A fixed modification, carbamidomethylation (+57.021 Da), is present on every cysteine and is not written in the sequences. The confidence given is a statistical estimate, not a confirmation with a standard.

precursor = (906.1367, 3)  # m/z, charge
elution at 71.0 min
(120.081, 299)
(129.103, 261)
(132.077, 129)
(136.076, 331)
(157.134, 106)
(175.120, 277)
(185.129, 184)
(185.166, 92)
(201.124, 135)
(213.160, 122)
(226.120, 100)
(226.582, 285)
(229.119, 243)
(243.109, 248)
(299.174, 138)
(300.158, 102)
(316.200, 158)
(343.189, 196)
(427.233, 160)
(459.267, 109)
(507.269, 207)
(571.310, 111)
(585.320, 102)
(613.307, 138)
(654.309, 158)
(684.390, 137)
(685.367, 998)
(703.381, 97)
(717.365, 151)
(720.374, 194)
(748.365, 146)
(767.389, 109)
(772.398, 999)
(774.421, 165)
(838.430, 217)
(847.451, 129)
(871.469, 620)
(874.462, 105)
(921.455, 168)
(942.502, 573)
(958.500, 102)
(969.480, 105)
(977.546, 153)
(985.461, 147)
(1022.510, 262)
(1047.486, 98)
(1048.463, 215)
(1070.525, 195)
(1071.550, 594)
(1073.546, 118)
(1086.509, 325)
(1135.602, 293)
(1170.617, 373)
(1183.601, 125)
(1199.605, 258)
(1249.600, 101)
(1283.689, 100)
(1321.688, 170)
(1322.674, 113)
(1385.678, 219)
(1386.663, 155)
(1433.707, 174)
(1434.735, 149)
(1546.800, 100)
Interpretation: VEKVDLYEN[Deamidated]GTIAIVEAVSPELGNR, 95%
Modified residues: deamidation on N9
Chemical formula: C119H194N30O42
Calculated mass: 2715.3967 Da
Precursor mass error: -3.1 ppm
Matched intensity: 54%
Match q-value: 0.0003
Precursor neutral mass: 2715.388 Da
Residues the ladder does not order: V1-E2, K3-D5, E8-T11, I12-A13, P20-E21, L22-N24
Fragment matches: 136.076 -> imm Y | 157.134 -> internal IA-CO | 175.120 -> y(1) | 185.129 -> internal IA | 185.166 -> internal IV-CO | 201.124 -> a(2) | 213.160 -> internal IV | 229.119 -> b(2) | 300.158 -> internal VEA | 343.189 -> y(6)²⁺ | 427.233 -> y(8)-H2O²⁺ | 459.267 -> y(4) | 571.310 -> b(5) | 684.390 -> b(6) | 685.367 -> y(6) | 717.365 -> b(13)²⁺ | 772.398 -> y(7) | 847.451 -> b(7) | 871.469 -> y(8) | 942.502 -> y(9) | 958.500 -> b(8)-H2O | 1071.550 -> y(10) | 1073.546 -> y(20)²⁺ | 1170.617 -> y(11) | 1249.600 -> b(11) | 1283.689 -> y(12) | 1433.707 -> b(13) | 1546.800 -> b(14)

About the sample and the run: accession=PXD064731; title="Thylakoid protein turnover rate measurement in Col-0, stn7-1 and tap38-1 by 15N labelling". Source species: Arabidopsis thaliana. The sample was digested using trypsin. The mass spectrometer used was Orbitrap Exploris 240, with HCD as the fragmentation method.